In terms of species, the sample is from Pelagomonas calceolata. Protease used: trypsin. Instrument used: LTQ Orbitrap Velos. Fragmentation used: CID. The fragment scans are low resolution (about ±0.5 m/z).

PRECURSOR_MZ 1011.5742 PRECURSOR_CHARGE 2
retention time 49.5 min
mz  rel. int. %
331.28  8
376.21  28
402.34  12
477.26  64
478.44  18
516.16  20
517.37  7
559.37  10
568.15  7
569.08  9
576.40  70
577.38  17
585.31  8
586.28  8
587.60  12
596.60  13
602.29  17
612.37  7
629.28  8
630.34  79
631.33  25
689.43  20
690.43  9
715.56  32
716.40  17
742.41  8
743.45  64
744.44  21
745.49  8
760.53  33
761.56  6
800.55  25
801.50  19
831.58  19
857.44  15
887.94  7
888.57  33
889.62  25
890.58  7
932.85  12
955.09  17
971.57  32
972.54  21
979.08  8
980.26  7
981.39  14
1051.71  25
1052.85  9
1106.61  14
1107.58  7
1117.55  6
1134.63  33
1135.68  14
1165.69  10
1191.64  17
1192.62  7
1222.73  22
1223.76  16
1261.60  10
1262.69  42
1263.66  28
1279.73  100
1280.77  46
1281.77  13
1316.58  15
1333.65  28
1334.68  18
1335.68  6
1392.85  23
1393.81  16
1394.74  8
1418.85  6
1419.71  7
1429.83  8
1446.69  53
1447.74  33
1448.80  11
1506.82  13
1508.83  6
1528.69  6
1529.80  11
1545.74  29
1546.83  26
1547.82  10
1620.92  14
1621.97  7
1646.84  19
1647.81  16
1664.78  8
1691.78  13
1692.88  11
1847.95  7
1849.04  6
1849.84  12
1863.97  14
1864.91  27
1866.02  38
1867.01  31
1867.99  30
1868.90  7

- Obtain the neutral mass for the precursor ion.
  Take the m/z, subtract 1.00728, multiply what remains by 2, and you get 2021.134 Da.

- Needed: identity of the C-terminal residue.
  Lysine, symbol K.

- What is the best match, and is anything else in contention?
  (tmt)-TANNIGGNYGAAIVTK(tmt) (confidence 99%)

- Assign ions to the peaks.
  331.28 = b1, 376.21 = y1, 402.34 = b2, 477.26 = y2, 478.44 = y2 isotope, 516.16 = b3, 559.37 = y3-NH3, 576.40 = y3, 577.38 = y3 isotope, 602.29 = a4, 612.37 = b4-H2O, 630.34 = b4, 631.33 = b4 isotope, 689.43 = y4, 690.43 = y4 isotope, 742.41 = y5-H2O, 743.45 = b5, 744.44 = b5 isotope, 760.53 = y5, 761.56 = y5 isotope, 800.55 = b6, 831.58 = y6, 857.44 = b7, 888.57 = y7, 971.57 = b8, 972.54 = b8 isotope, 1051.71 = y8, 1052.85 = y8 isotope, 1106.61 = a9, 1117.55 = b9-NH3, 1134.63 = b9, 1135.68 = b9 isotope, 1165.69 = y9, 1191.64 = b10, 1192.62 = b10 isotope, 1222.73 = y10, 1223.76 = y10 isotope, 1262.69 = b11, 1263.66 = b11 isotope, 1279.73 = y11, 1280.77 = y11 isotope, 1316.58 = b12-NH3, 1333.65 = b12, 1334.68 = b12 isotope, 1392.85 = y12, 1393.81 = y12 isotope, 1418.85 = a13, 1429.83 = b13-NH3, 1446.69 = b13, 1447.74 = b13 isotope, 1506.82 = y13, 1528.69 = b14-NH3, 1545.74 = b14, 1546.83 = b14 isotope, 1620.92 = y14, 1621.97 = y14 isotope, 1646.84 = b15, 1647.81 = b15 isotope

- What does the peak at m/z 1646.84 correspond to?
  The signal at m/z 1646.84 corresponds to b15, namely the first 15 residues (TANNIGGNYGAAIVT), charge 1+.